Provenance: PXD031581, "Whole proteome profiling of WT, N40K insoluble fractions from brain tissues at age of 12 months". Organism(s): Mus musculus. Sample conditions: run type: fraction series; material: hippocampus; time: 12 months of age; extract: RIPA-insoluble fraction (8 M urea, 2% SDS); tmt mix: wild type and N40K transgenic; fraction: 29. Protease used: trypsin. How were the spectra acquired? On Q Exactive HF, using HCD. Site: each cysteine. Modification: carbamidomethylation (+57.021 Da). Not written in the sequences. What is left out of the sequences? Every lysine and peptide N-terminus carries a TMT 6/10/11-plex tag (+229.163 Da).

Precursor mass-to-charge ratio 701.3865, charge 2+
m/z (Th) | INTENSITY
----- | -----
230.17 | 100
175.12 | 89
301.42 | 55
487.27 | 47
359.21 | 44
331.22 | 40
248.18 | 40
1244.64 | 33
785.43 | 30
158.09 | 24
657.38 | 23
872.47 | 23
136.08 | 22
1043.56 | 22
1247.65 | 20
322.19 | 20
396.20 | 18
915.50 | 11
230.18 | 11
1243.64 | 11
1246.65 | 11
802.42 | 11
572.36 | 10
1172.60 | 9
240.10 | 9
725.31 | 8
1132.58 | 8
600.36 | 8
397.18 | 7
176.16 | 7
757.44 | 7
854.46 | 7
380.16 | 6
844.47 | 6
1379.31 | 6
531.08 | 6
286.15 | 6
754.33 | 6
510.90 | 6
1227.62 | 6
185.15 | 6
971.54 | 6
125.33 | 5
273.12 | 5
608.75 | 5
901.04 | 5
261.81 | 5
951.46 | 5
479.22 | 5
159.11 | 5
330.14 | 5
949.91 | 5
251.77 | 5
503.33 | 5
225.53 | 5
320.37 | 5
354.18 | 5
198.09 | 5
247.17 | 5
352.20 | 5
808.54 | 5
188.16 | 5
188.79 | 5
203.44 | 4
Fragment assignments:
ion	m/z
y1	175.12
y7	802.42
y8	915.50
y9	1043.56
b1	359.21
b2	487.27
b3	600.36
b4	657.38
b5	785.43
b6	872.47
b7	971.54
y1-NH3	158.09
y2-NH3	286.15
b6-H2O	854.46
a1	331.22
a3	572.36
a5	757.44
a6	844.47
internal GQS	273.12
cleaved tag	230.17
Interpretation: EQLGQSVQQR
Probability: 99%
Lower-ranked matches: none
Calculated mass: 1400.7575 Da
Error: +0.7 ppm
Bond coverage: 8 of 9
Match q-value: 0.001
Source protein: Cytosolic carboxypeptidase 6 (Agbl4, Q09LZ8)
Location: 192-201
Taxon: Mus musculus
Measured neutral mass: 1400.758 Da